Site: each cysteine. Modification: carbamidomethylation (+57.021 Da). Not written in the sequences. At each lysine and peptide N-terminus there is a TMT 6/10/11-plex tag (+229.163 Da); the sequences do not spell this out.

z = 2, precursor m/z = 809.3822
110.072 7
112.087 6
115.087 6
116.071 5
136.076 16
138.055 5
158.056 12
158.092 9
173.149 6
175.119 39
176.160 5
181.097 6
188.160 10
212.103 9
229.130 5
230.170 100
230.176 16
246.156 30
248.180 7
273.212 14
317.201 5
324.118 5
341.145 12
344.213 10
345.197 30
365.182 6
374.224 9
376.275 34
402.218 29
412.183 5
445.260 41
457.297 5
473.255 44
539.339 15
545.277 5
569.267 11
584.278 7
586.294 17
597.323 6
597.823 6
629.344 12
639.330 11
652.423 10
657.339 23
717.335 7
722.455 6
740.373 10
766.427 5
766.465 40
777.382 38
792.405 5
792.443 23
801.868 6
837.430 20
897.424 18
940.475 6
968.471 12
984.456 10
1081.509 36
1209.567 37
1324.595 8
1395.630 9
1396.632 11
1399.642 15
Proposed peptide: DGAPSPM[Oxidation]MPNEAR (0.95); or DGAPSPMM[Oxidation]PNEAR (0.05)
Localization is not certain.
PTMs: oxidation on M7
Elemental formula: C63[13C]4H109N18[15N]O23S2
Calculated monoisotopic mass: 1616.7490 Da
Precursor mass error: +0.5 ppm
Cleavages seen: 8 of 12
Protein's organism: Homo sapiens
Measured neutral mass: 1616.750 Da
Order not shown by the fragments: P4-S5, P6-M7, P9-E11
Peak identities (best match):
ion	m/z
whole tag	230.170
b3	473.255
a3	445.260
y1	175.119
p-CH4SO++	777.382
y12-CH4SO	1209.567
y10-CH4SO	1081.509
y2	246.156
b1	345.197
b2	402.218
b5	657.339
b7-CH4SO	837.430
y8-CH4SO	897.424
y5	586.294
internal PNE	341.145
b8-CH4SO	968.471
a5	629.344
y5-NH3	569.267
b5-H2O	639.330
y9-CH4SO	984.456
y1-NH3	158.092
a2	374.224
y6	717.335
R-NH3 immonium	112.087
y2-NH3	229.130
internal PNEA	412.183
a1	317.201

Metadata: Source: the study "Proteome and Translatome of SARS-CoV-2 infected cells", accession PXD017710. Source organism: Homo sapiens. Sample conditions: run type: fraction series; material: cells; fraction: 2. The proteins underwent trypsin digestion. Instrument used: Q Exactive HF. Fragmentation used: HCD.